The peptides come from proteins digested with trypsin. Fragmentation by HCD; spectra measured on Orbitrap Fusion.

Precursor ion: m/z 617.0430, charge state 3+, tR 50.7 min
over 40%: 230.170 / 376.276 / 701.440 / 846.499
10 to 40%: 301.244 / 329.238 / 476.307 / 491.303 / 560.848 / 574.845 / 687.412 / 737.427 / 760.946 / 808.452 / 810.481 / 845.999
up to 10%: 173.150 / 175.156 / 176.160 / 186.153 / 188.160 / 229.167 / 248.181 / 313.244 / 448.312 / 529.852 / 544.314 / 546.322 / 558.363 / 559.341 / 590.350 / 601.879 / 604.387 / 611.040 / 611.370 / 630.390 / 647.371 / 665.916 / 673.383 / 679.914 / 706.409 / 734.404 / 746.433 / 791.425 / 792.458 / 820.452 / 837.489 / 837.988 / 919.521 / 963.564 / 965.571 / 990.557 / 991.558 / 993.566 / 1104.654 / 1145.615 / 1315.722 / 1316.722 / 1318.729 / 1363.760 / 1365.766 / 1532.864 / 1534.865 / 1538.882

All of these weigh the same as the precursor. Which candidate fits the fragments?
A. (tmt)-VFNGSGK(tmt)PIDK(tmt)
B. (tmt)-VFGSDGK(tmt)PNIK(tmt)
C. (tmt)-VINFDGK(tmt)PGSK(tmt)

(tmt)-VFNGSGK(tmt)PIDK(tmt) (A).

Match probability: 99%
Peak labels:
  230.170 intact tag
  301.244 a1
  329.238 b1
  376.276 y1
  448.312 a2
  476.307 b2
  491.303 y2
  529.852 y5(2+)
  558.363 y6(2+)
  559.341 int. GSGK(tmt)
  574.845 b7(2+)
  590.350 b3
  601.879 y7(2+)
  604.387 y3
  611.040 precursor-H2O(3+)
  611.370 precursor-NH3(3+)
  630.390 y8(2+)
  647.371 b4
  679.914 b9(2+)
  687.412 y9(2+)
  701.440 y4
  706.409 a5
  734.404 b5
  737.427 b10(2+)
  760.946 y10(2+)
  791.425 b6